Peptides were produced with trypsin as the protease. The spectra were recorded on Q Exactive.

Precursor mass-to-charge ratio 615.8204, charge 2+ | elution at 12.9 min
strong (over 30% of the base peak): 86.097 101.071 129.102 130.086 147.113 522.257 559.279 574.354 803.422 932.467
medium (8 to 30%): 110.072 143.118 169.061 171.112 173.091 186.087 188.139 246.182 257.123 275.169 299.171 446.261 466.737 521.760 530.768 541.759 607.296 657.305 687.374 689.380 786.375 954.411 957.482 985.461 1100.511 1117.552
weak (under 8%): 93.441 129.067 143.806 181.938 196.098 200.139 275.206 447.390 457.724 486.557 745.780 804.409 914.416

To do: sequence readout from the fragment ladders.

The precursor appears at m/z 615.8204 with charge 2+; its neutral mass is 1229.626 Da.

The y-ion series, read from the C-terminus, with a start of 19.018 (water plus a proton):
y1 147.113: +128.095 = K
y2 246.182: +99.069 = V
y4 446.261: +200.079 = possibly A + E (order not shown)
y5 574.354: +128.093 = K
y6 689.380: +115.026 = D
y7 803.422: +114.042 = N
y8 932.467: +129.045 = E
y10 1117.552: +185.085 = possibly A + N, or G + Q (order not shown)
Subtract the last y ion from the whole peptide (MH+): 113.08 = L/I

Take a proton (1.007) as the start and read the b series from the N-terminus:
b2 171.112: +170.105 = possibly A + V, or G + L/I (order not shown)
b3 299.171: +128.059 = Q
b? 914.416: +615.245 = residues not identified by this step
b? 985.461: +71.045 = A
From the last b ion up to MH+ less water: 227.16 = possibly K + V (order not shown)

Given the precursor mass, the b ion at 171.112 and the y ion at 1117.552 break bonds that are 57.02 apart: G
Given the precursor mass, the b ion at 914.416 and the y ion at 446.261 break bonds that are 129.04 apart: E

The spectrum is assigned to LGQENDKEAVK, calculated mass 1229.625 Da. The steps do not tell L from I, so the letters chosen there are not shown by the ladders.

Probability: 99%
Fragment matches: y1-H2O 129.10 | y1 147.11 | immonium L/I 86.10 | y1-NH3 130.09 | y8 932.47 | y10 2+ 559.28 | immonium Q 101.07 | y9-NH3 2+ 522.26 | y7 803.42 | y5 574.35 | b3 299.17 | int(GQ) 186.09 | y4 446.26 | b9 985.46 | y6 689.38 | y2 246.18 | b2 171.11 | y10 1117.55 | y8 2+ 466.74 | y10-NH3 1100.51 | a2 143.12 | y9 2+ 530.77 | y9-H2O 2+ 521.76 | y8-H2O 2+ 457.72 | b8 914.42